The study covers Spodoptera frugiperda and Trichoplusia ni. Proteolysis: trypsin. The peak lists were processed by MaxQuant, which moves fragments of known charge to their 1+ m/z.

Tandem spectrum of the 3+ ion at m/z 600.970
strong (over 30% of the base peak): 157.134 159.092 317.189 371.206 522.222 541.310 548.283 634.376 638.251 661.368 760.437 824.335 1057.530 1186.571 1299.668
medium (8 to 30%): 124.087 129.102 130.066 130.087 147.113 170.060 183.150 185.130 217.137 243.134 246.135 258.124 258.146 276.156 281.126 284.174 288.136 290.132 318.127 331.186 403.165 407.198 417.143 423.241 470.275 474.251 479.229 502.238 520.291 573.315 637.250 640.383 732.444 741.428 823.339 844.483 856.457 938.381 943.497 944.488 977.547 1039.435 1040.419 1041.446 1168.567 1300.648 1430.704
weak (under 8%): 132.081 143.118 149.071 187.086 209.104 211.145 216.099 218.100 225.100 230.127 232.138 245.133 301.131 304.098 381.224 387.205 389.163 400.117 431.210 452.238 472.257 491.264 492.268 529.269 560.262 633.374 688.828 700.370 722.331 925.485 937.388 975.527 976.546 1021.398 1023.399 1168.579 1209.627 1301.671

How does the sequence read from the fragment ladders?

For the precursor at m/z 600.970 in charge state 3+, the neutral mass is 1799.888 Da.

y ladder as read from the C-terminus, with water plus a proton (19.018) as the base:
y1 147.113: +128.095 = K
y2 284.174: +137.061 = H
y4 470.275: +186.101 = a gap, perhaps S + V
y5 541.310: +71.035 = A
y6 640.383: +99.073 = V
y7 741.428: +101.045 = T
y8 856.457: +115.029 = D
y9 943.497: +87.040 = S
y10 1057.530: +114.033 = N
y11 1186.571: +129.041 = E
y12 1299.668: +113.097 = L/I
MH+ - last y ion: 501.23 = an unread stretch

Series: b; read from: N-terminus; start: a proton (1.007):
b2 185.130: +184.123 = a gap, perhaps A + L/I
b3 371.206: +186.076 = W
b? 1430.704: +1059.498 = an unread stretch
Last b -> MH+ - H2O (whole peptide): 352.18 = an unread stretch

From b 371.206, y 1299.668 and the neutral mass: 131.03 = M
From b 1430.704, y 470.275 and the neutral mass: 99.08 = V
From b 1430.704, y 284.174 and the neutral mass: 87.02 = S

These singly charged ions give only part of the sequence: [gap 184.123]WMLENSDTVAVSHK. L stands for leucine or isoleucine, which have the same mass.

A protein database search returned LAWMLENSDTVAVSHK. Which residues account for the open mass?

Gap 184.123 -> LA (184.121)
Whole peptide: calculated 1799.888 Da, measured 1799.888.

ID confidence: 99%
Peak labels: {"y1-H2O": 129.102, "y1-NH3": 130.087, "y1": 147.113, "a2": 157.134, "immonium W": 159.092, "b2": 185.130, "internal AVS": 258.146, "y2": 284.174, "b3": 371.206, "internal AWM": 389.163, "internal WML": 431.210, "y4": 470.275, "y10²⁺": 529.269, "y5": 541.310, "y6": 640.383, "y7": 741.428, "y8": 856.457, "y9-H2O": 925.485, "y9": 943.497, "y10": 1057.530, "y11-H2O": 1168.567, "y11": 1186.571, "y12": 1299.668, "b13": 1430.704}